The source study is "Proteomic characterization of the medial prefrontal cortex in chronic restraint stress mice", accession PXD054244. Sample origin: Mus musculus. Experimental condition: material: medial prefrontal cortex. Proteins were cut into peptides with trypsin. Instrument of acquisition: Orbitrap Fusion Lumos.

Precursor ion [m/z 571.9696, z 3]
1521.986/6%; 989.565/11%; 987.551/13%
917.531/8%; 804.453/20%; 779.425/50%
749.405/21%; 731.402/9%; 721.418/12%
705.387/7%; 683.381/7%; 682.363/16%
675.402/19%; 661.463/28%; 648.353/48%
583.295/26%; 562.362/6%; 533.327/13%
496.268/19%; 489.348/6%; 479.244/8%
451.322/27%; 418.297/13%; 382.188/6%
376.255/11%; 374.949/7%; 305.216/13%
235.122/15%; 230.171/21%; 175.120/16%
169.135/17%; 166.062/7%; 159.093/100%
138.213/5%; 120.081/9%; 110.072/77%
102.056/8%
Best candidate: (+304.21)-LDDTWPVSPHSR - confident
Formula: C70[13C]7H117N19[15N]2O23
Theoretical neutral mass: 1712.8807 Da
Precursor mass error: +3.7 ppm
Explained intensity: 64%
Backbone bonds with an ion: 9 of 11
Taxon: Mus musculus
Neutral mass: 1712.887 Da
Residues the ladder does not order: P9-S11
Ion assignments: 110.072 = Imm-H, 159.093 = Imm-W, 175.120 = y1, 235.122 = internal PH, 305.216 = tag ion, 382.188 = y3-NH3, 418.297 = b1, 479.244 = y4-NH3, 496.268 = y4, 533.327 = b2, 583.295 = y5, 648.353 = b3, 682.363 = y6, 731.402 = b4-H2O, 749.405 = b4, 779.425 = y7